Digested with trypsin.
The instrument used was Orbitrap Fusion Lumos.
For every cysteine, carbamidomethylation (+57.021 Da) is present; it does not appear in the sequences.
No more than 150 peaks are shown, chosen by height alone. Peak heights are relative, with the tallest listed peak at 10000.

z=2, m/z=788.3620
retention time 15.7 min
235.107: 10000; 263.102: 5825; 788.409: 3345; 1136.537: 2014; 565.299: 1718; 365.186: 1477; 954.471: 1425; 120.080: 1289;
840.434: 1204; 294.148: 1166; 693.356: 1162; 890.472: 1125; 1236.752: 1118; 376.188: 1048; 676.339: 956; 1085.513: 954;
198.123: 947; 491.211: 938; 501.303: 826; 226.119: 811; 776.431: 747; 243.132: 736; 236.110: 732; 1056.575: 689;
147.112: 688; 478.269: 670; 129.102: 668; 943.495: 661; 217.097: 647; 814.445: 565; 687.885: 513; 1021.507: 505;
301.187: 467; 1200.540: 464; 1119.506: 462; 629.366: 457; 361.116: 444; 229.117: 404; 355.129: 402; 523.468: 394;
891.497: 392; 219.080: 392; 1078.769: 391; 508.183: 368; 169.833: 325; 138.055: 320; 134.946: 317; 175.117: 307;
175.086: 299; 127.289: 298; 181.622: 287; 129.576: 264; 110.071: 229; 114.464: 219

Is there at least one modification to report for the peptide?
Yes. Mods: oxidation on M12.

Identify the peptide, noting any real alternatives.
DFLDMNFQSLAM[Oxidation]K [99%]

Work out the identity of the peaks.
120.080 [imm(F)], 129.102 [y1-H2O], 147.112 [y1], 219.080 [internal AM[Oxidation]], 229.117 [internal LD], 235.107 [a2], 236.110 [a2 M+1], 263.102 [b2], 294.148 [y2], 301.187 [y3-CH4SO], 361.116 [internal DMN], 365.186 [y3], 376.188 [b3], 478.269 [y4], 491.211 [b4], 501.303 [y5-CH4SO], 508.183 [internal DMNF], 565.299 [y5], 629.366 [y6-CH4SO], 676.339 [y6-NH3], 693.356 [y6], 776.431 [y7-CH4SO], 840.434 [y7], 890.472 [y8-CH4SO], 954.471 [y8], 1021.507 [y9-CH4SO], 1085.513 [y9], 1136.537 [y10-CH4SO], 1200.540 [y10]